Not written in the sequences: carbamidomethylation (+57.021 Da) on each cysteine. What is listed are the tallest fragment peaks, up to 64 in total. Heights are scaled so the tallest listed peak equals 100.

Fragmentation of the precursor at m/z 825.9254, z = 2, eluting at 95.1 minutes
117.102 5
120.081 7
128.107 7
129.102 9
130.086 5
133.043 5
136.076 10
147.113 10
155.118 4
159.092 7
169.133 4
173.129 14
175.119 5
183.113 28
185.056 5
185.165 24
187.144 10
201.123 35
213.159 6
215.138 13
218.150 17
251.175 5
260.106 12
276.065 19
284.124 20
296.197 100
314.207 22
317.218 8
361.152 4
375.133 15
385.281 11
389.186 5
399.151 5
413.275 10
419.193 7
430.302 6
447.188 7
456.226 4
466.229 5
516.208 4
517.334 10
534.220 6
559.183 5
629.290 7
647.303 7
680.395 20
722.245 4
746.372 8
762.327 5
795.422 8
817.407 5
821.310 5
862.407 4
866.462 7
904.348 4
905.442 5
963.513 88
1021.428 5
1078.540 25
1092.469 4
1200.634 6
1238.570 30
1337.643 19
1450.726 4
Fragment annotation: y(1)+ at 147.113 | y(2)+ at 218.150 | y(3)+ at 317.218 | y(4)+ at 430.302 | y(5)+ at 517.334 | y(6)+ at 680.395 | y(7)+ at 795.422 | y(8)+ at 866.462 | y(9)+ at 963.513 | y(10)+ at 1078.540 | y(11)+ at 1238.570 | y(12)+ at 1337.643 | y(13)+ at 1450.726 | b(2)+ at 201.123 | b(3)+ at 314.207 | b(4)+ at 413.275 | y(1)-H2O+ at 129.102 | y(1)-NH3+ at 130.086 | b(2)-H2O+ at 183.113 | b(3)-H2O+ at 296.197 | a(2)+ at 173.129 | a(4)+ at 385.281 | precursor-NH3++ at 817.407 | int(IV-CO) at 185.165 | int(TI-CO) at 187.144 | int(IV) at 213.159 | int(TI) at 215.138 | int(VC) at 260.106 | int(CD) at 276.065 | int(DPA) at 284.124 | int(VCD) at 375.133 | int(DPAD) at 399.151 | int(PADY) at 447.188 | int(PADYS) at 534.220 | int(PADYSL) at 647.303 | immonium C(cam) at 133.043 | immonium Y at 136.076
First choice: VTIVCDPADYSLVAK (firm, 99%)
Modified residues: only the fixed ones | Theoretical neutral mass: 1649.8335 Da | Error: +1.7 ppm | Cleavages seen: 13 of 14 | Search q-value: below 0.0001 | Protein: Bifunctional purine biosynthesis protein ATIC (atic, A0A8C4HZM3) | Protein positions: 146-160 | Organism: Dicentrarchus labrax | Precursor neutral mass: 1649.836 Da

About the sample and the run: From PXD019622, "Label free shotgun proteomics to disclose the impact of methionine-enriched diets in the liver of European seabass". The sample was taken from Dicentrarchus labrax. Protease: trypsin. Acquired on Q Exactive.